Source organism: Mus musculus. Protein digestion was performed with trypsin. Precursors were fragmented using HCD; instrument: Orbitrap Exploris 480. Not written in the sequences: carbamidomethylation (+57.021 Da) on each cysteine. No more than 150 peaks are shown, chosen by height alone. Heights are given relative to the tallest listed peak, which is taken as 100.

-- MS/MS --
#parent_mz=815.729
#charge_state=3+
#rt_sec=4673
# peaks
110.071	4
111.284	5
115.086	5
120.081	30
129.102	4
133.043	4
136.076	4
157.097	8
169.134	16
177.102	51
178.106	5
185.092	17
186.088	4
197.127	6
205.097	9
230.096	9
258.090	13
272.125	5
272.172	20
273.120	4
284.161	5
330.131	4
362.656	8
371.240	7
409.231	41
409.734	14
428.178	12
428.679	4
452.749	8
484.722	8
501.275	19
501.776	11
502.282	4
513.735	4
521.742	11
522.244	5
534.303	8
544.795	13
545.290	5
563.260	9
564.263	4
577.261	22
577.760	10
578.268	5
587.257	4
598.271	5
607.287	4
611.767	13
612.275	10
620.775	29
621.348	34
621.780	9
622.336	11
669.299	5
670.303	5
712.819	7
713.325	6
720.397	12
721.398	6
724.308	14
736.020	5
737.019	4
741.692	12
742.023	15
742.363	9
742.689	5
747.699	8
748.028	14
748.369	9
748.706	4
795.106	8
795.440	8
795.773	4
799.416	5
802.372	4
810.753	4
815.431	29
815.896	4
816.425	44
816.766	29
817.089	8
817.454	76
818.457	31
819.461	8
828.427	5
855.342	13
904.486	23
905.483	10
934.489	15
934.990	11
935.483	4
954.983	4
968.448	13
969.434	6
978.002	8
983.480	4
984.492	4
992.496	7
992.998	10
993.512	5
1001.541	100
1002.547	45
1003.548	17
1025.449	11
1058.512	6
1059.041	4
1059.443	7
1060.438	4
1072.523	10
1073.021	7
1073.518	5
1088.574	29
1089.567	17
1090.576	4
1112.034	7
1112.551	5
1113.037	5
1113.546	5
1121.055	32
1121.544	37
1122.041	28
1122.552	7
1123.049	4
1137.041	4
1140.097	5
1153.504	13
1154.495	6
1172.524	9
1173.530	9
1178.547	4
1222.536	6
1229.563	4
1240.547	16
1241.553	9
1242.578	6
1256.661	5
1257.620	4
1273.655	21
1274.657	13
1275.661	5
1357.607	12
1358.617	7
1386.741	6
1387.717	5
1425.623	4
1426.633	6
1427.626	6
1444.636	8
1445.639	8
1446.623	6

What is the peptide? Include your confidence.
GFPCSLEHMLGQSPSPVSYVPR
Conf.: 0.99

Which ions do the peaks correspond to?
272.172 is y2 | 371.240 is y3 | 534.303 is y4 | 621.348 is y5 | 720.397 is y6 | 817.454 is y7 | 409.231 is y7++ | 904.486 is y8 | 452.749 is y8++ | 1001.541 is y9 | 501.275 is y9++ | 1088.574 is y10 | 544.795 is y10++ | 1273.655 is y12 | 1386.741 is y13 | 992.496 is y18++ | 1072.523 is y19++ | 1121.055 is y20++ | 747.699 is y20+++ | 205.097 is b2 | 1059.443 is b9 | 1172.524 is b10 | 1229.563 is b11 | 1357.607 is b12 | 1444.636 is b13 | 983.480 is y18-H2O++ | 1112.034 is y20-H2O++ | 1112.551 is y20-NH3++ | 670.303 is b12-H2O++ | 1426.633 is b13-H2O | 177.102 is a2 | 157.097 is internal SP-CO | 169.134 is internal PV-CO | 185.092 is internal SP | 186.088 is internal GQ | 197.127 is internal PV | 230.096 is internal PC-CO | 258.090 is internal PC | 272.125 is internal SPS | 273.120 is internal GQS | 284.161 is internal SPV | 724.308 is internal PCSLEH | 110.071 is H immonium | 120.081 is F immonium | 133.043 is C(cam) immonium | 136.076 is Y immonium | 178.106 is a2 isotope | 409.734 is y7++ isotope | 501.776 is y9++ isotope | 502.282 is y9++ 2nd isotope | 721.398 is y6 isotope | 748.028 is y20+++ isotope | 748.369 is y20+++ 2nd isotope | 748.706 is y20+++ 3rd isotope | 818.457 is y7 isotope | 819.461 is y7 2nd isotope | 905.483 is y8 isotope | 992.998 is y18++ isotope | 1002.547 is y9 isotope | 1003.548 is y9 2nd isotope | 1060.438 is b9 isotope | 1073.021 is y19++ isotope | 1073.518 is y19++ 2nd isotope | 1173.530 is b10 isotope | 1274.657 is y12 isotope | 1275.661 is y12 2nd isotope | 1358.617 is b12 isotope | 1427.626 is b13-H2O isotope | 1445.639 is b13 isotope